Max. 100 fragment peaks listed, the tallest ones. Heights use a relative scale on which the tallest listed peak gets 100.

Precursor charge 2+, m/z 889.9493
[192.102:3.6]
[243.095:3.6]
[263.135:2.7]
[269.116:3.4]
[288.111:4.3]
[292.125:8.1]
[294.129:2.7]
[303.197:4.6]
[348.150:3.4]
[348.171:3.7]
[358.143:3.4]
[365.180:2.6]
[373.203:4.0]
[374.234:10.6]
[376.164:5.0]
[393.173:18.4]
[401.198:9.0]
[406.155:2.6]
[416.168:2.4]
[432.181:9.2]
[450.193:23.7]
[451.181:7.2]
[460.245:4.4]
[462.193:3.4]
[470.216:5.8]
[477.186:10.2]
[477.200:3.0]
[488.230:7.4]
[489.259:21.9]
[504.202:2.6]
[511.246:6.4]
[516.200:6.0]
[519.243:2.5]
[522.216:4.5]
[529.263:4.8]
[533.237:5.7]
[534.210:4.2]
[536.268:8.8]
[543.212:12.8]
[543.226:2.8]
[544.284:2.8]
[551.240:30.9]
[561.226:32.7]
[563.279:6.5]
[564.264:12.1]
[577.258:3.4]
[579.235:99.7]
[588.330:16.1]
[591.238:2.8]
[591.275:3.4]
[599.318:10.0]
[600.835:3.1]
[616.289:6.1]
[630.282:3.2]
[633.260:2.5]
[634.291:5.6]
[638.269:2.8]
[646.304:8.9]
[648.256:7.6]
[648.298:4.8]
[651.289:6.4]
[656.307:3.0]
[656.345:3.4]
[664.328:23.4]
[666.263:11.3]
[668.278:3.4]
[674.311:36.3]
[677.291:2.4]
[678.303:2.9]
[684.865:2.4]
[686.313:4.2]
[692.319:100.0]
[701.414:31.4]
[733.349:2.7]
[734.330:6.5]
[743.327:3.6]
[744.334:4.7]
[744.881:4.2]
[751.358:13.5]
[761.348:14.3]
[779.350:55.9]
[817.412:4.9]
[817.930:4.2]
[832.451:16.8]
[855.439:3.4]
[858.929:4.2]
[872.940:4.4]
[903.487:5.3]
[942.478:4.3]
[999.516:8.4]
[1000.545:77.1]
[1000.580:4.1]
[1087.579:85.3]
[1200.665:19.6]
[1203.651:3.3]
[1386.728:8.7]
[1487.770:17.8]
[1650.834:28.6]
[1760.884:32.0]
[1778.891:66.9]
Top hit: GAYTGEISPAMLVDAGVK
Confidence in the match: high, 99%
Modifications: none
Chemical formula: C78H127N19O26S
Calculated monoisotopic mass: 1777.8920 Da
Mass error: -4.5 ppm
Explained intensity: 73%
Bond coverage: 14 of 17
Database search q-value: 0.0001
What each peak is: 292.13 -> b3; 303.20 -> y3; 365.18 -> a4; 374.23 -> y4; 393.17 -> b4; 401.20 -> int. TGEI; 432.18 -> b5-H2O; 450.19 -> b5; 451.18 -> int. YTGE; 489.26 -> y5; 544.28 -> y11^2+; 551.24 -> a6; 561.23 -> b6-H2O; 579.24 -> b6; 588.33 -> y6; 600.84 -> y12^2+; 656.35 -> y13-H2O^2+; 664.33 -> a7; 674.31 -> b7-H2O; 684.87 -> y14-H2O^2+; 692.32 -> b7; 701.41 -> y7; 751.36 -> a8; 761.35 -> b8-H2O; 779.35 -> b8; 817.41 -> y16-NH3^2+; 832.45 -> y8; 903.49 -> y9; 1000.55 -> y10; 1087.58 -> y11; 1200.67 -> y12; 1386.73 -> y14; 1487.77 -> y15; 1650.83 -> y16; 1778.89 -> parent

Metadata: The protease used was trypsin.